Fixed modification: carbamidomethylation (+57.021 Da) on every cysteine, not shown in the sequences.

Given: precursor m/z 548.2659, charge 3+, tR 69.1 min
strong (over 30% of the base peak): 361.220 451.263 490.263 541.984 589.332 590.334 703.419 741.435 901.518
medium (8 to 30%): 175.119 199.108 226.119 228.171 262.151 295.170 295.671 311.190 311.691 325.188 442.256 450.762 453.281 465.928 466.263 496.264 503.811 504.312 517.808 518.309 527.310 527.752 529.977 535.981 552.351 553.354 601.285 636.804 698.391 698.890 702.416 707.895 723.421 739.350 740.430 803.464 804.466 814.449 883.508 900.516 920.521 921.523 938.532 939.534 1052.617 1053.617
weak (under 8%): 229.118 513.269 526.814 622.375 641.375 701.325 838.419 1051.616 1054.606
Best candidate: GALEAFSEVQDPHSR
ID confidence: 0.90
PTMs: none | Formula: C70H107N21O25 | Calculated monoisotopic mass: 1641.7747 Da | Share of listed intensity explained: 8% | Cleavages seen: 9 of 14 | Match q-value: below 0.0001 | Source protein: Neutrophil cytosol factor 2 (Ncf2, O70145) | Protein positions: 24-38 | Taxon: Mus musculus
Assignments: y1+ (175.119); y2+ (262.151); y4+ (496.264); y9++ (527.752); y10++ (601.285); y11++ (636.804); y12++ (701.325); y6+ (739.350); y7+ (838.419)
Probably mixed in: KVPQVSTPTLVEVSR (3+), giving b2+ (228.171); y3+ (361.220); b4+ (453.281); y4+ (490.263); b5+ (552.351); y5+ (589.332); y6+ (702.416); b7+ (740.430); y7+ (803.464); y8+ (900.516); b9+ (938.532); b10+ (1051.616)

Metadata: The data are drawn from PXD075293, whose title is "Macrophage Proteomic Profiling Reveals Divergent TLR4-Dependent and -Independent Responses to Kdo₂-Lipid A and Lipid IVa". Sampled organism(s): Mus musculus. The sample: strain: immortalized bone-marrow-derived macrophages (iBMDM); material: cells; genotype: wild type; treatment: Pam3CSK4 priming then transfected Kdo2-lipid A (double stimulation); time: 6 h priming then 24 h transfection. Proteolysis was carried out with trypsin. Data were collected with HCD fragmentation on LTQ Orbitrap Elite.